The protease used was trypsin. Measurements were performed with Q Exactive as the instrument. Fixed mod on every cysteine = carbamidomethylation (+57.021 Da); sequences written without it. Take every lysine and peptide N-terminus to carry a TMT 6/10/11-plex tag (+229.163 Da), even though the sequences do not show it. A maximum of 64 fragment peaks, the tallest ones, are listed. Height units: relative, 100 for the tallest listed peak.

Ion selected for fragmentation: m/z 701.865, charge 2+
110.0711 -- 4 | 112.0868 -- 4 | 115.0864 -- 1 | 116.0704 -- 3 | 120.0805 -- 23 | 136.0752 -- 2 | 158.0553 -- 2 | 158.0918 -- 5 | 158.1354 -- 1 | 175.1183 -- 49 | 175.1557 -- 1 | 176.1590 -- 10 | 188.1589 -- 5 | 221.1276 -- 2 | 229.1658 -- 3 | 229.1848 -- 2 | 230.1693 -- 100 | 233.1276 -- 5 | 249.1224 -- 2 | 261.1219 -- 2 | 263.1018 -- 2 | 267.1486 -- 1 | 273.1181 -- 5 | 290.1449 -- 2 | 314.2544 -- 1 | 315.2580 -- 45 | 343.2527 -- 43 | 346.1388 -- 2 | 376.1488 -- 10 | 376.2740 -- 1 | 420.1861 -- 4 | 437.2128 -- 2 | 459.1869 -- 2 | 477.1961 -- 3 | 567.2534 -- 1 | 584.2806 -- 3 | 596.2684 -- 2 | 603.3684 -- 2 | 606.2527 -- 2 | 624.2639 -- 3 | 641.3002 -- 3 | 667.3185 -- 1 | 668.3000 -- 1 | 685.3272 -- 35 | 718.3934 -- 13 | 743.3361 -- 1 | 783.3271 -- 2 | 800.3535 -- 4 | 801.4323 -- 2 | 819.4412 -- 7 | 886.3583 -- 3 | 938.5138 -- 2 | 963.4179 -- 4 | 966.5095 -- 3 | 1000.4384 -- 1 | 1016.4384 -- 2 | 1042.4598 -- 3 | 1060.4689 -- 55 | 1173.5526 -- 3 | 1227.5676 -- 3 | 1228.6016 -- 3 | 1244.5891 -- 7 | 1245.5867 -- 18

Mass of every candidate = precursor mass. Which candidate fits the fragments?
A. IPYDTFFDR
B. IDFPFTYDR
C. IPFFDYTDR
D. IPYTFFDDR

A fits best. Matched b and y ions per candidate: 14 for A, 5 for B, 6 for C and 8 for D.

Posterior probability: 99%
Annotation: 230.1693 is tag ion, 1060.4689 is y8, 175.1183 is y1, 315.2580 is a1, 343.2527 is b1, 685.3272 is y5, 120.0805 is imm. F, 718.3934 is b4, 376.1488 is int. PYD, 819.4412 is b5, 273.1181 is y2-NH3, 233.1276 is int. PY-CO, 158.0918 is y1-NH3, 963.4179 is y7, 800.3535 is y6, 420.1861 is y3-NH3, 112.0868 is imm. R-NH3, 477.1961 is int. PYDT, 966.5095 is b6, 1042.4598 is y8-H2O, 1228.6016 is b8, 624.2639 is int. PYDTF, 584.2806 is y4, 136.0752 is imm. Y, 261.1219 is int. PY, 290.1449 is y2, 603.3684 is b3, 249.1224 is int. TF, 437.2128 is y3, 801.4323 is b5-H2O, 938.5138 is a6, 221.1276 is int. TF-CO, 263.1018 is int. FD, 783.3271 is y6-NH3, 667.3185 is y5-H2O, 668.3000 is y5-NH3, 567.2534 is y4-NH3